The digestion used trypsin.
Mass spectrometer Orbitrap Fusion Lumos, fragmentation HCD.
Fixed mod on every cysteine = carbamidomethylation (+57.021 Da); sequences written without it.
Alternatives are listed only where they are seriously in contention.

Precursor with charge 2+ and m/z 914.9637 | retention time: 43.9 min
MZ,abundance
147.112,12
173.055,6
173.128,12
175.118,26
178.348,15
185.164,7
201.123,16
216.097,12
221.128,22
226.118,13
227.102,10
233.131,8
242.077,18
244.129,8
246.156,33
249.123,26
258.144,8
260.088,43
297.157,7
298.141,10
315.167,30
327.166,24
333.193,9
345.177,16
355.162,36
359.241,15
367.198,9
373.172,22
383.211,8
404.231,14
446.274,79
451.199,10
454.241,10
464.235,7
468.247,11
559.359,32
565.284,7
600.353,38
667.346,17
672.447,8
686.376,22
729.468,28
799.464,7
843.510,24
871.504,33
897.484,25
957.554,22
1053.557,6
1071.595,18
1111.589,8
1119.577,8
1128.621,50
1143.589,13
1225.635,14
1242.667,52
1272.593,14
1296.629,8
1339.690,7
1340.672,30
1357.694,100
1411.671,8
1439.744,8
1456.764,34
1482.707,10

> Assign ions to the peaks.
173.055 is b2; 173.128 is int SL-CO; 175.118 is y1; 201.123 is int SL; 242.077 is b3-H2O; 246.156 is y2; 260.088 is b3; 345.177 is a4; 355.162 is b4-H2O; 359.241 is y3; 373.172 is b4; 446.274 is y4; 559.359 is y5; 672.447 is y6; 729.468 is y7; 843.510 is y8; 957.554 is y9; 1071.595 is y10; 1111.589 is y11-NH3; 1128.621 is y11; 1225.635 is y12-NH3; 1242.667 is y12; 1339.690 is y13-H2O; 1340.672 is y13-NH3; 1357.694 is y13; 1439.744 is y14-NH3; 1456.764 is y14

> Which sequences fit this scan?
1. GDSLVDNGNNNGLISIAR - 99%

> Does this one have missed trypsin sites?
Missed cleavages: none.